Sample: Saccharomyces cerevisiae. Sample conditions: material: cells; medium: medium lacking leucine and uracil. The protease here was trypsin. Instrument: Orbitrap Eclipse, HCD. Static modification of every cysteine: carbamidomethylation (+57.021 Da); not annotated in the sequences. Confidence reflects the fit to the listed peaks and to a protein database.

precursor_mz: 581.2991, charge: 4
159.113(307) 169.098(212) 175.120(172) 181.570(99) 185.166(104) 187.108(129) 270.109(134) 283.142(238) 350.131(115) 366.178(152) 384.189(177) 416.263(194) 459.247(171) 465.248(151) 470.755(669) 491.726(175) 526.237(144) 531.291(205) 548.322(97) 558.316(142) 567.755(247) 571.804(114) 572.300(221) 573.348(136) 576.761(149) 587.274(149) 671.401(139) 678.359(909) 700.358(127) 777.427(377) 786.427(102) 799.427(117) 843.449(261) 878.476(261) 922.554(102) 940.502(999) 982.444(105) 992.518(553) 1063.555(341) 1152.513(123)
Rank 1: CGQESHVLASTLVPGDLVHFR (90%)
Mods: only the fixed ones; Bond coverage: 9 of 20; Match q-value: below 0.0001; Observed mass: 2321.167 Da; Stretches of unproven order: C1-H6, V7-A9, S10-V13, H19-F20
Fragment matches: 940.502 y8 | 470.755 y8++ | 843.449 y7 | 491.726 b9++ | 175.120 y1 | 459.247 y3 | 465.248 DLVH internal | 576.761 b11-H2O++ | 526.237 b10-H2O++ | 558.316 y4 | 671.401 y5 | 270.109 PGD internal | 1152.513 b11-H2O | 350.131 b6++ | 982.444 b9 | 786.427 y6